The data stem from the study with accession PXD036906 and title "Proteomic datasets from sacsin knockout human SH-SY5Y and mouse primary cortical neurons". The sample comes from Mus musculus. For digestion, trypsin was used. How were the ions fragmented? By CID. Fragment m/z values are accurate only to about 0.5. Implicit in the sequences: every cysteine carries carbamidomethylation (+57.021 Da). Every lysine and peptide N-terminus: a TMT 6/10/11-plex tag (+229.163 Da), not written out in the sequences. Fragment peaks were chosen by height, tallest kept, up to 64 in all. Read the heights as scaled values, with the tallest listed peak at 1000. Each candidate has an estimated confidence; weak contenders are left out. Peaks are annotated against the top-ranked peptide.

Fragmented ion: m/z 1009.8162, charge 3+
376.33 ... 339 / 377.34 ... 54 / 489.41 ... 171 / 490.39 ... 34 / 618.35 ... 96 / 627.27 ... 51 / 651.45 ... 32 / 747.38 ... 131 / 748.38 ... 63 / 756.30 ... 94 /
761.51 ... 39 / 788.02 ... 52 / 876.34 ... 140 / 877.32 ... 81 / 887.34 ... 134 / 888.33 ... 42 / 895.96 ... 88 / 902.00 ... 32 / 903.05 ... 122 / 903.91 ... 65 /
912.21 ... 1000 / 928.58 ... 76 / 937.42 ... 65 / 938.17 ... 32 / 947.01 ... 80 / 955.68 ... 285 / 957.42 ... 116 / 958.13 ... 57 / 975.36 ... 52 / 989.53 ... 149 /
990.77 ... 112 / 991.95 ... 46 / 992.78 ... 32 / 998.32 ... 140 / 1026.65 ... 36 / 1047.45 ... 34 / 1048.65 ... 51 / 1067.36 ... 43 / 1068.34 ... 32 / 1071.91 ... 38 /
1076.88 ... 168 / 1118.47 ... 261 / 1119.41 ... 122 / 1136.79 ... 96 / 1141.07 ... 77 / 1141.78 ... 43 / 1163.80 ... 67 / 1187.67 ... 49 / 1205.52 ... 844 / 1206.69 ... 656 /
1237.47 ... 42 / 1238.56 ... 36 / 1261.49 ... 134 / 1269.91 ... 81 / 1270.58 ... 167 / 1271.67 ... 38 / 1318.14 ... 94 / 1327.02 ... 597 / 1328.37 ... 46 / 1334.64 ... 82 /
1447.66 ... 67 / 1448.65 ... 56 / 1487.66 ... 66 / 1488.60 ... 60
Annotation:
376.33,y1
377.34,y1+i
489.41,y2
490.39,y2+i
618.35,y3
627.27,b3
747.38,y4
748.38,y4+i
756.30,b4
788.02,b12²⁺
876.34,y5
877.32,y5+i
887.34,b5
888.33,b5+i
895.96,b14²⁺
903.05,y14-H2O²⁺
912.21,y14²⁺
937.42,b15-H2O²⁺
955.68,y15²⁺
989.53,y6
1047.45,b6
1076.88,b17²⁺
1118.47,b7
1119.41,b7+i
1136.79,y18²⁺ or y7
1141.07,b18²⁺
1205.52,b8 or b19²⁺
1261.49,b20-H2O²⁺ or b20-NH3²⁺
1269.91,b20²⁺
1318.14,y21²⁺
1327.02,b21²⁺
1487.66,b11
1488.60,b11+i
Candidates, best first:
1) YYAEMCASPGQSDTTFLEEELK, probability 0.99
Modifications: only the fixed ones
Monoisotopic mass: 3026.4295 Da
Precursor error: -0.9 ppm
Explained intensity: 70%
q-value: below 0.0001
From protein: Glucose 1,6-bisphosphate synthase (Pgm2l1, Q8CAA7)
Residues: 577-598
Species: Mus musculus